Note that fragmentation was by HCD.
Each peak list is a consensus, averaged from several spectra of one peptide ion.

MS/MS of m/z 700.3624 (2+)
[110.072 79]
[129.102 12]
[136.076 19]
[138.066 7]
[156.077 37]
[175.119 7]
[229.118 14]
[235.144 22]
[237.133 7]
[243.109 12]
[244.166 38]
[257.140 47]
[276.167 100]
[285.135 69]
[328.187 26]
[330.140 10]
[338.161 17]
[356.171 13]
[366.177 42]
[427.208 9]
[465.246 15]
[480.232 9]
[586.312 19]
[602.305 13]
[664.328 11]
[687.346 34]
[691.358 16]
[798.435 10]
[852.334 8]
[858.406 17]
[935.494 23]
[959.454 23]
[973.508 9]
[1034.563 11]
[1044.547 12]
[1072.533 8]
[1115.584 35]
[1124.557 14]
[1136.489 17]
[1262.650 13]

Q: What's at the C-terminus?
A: The residue is arginine (R).

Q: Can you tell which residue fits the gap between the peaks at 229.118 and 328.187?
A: Measured gap 99.069 versus residue mass 99.068: a match to valine (V).

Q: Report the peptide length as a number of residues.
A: Its length is 13 residues.

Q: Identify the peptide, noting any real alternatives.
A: LDVLTGHTATN[+0.9840]TR, probability 0.99

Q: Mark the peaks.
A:
Imm-H 110.072
y1 175.119
b2 229.118
y2 276.167
b3 328.187
y9++ 480.232
y11++ 586.312
y6 664.328
p-H2O++ 691.358
y8 858.406
y9 959.454
y10 1072.533
b11 1124.557

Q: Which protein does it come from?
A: Antigen 43 (flu, P39180), residues 349 to 361.

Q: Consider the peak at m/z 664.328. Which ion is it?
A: What appears at m/z 664.328 is y6, namely the last 6 residues (TATNTR), charge 1+.

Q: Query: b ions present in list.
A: b2, b3 and b11.

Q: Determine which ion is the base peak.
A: That peak, m/z 276.167, is y2: the last 2 residues (TR), charge 1+.